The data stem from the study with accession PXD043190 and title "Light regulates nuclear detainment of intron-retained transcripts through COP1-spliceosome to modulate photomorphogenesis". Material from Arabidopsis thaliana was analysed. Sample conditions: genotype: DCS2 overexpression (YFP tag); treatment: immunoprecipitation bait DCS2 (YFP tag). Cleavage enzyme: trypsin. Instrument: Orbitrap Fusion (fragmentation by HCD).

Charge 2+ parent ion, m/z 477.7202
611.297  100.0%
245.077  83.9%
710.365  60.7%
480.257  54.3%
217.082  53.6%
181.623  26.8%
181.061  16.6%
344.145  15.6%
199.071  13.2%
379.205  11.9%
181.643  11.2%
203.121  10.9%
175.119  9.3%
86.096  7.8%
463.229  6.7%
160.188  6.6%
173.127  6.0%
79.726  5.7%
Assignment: DEVMTGFR (99%)
Modifications: none
Elemental formula: C40H63N11O14S
Error: -1.9 ppm
Share of listed intensity explained: 79%
Bonds covered: 5 of 7
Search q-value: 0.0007
Assigned peaks: y1 175.119 | a2 217.082 | b2 245.077 | b3 344.145 | y3 379.205 | y4-NH3 463.229 | y4 480.257 | y5 611.297 | y6 710.365